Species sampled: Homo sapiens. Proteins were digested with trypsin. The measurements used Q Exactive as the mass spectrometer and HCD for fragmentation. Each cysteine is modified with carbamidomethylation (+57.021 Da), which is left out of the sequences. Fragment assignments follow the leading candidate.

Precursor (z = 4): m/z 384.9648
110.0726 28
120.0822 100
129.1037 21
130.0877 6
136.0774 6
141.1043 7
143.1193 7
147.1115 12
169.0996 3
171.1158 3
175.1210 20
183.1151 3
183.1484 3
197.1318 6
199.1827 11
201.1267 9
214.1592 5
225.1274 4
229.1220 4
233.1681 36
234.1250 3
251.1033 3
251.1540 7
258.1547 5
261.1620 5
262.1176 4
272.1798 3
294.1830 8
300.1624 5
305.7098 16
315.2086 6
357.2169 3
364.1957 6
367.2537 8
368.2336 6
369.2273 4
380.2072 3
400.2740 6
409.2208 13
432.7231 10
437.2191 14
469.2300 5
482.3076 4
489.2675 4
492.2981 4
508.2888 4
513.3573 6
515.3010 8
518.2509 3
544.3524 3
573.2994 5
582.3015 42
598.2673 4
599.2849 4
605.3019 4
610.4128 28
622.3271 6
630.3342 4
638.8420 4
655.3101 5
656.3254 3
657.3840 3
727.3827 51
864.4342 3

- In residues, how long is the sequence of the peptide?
  Residues: 13.

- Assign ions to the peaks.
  {"y1": 147.1115, "y3": 400.2740, "y4": 515.3010, "y4++": 258.1547, "y6": 727.3827, "y6++": 364.1957, "y7": 864.4342, "y7++": 432.7231, "y8++": 489.2675, "y10++": 582.3015, "y11++": 638.8420, "b2": 261.1620, "y1-H2O": 129.1037, "y1-NH3": 130.0877, "y10-H2O++": 573.2994, "y11-NH3++": 630.3342, "a2": 233.1681, "internal-IG-CO": 143.1193, "internal-IG": 171.1158, "internal-LH": 251.1540, "internal-GELH": 437.2191, "imm. H": 110.0726, "imm. F": 120.0822}

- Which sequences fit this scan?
  FIIGELHPDDRPK
Confidence in the match: 0.99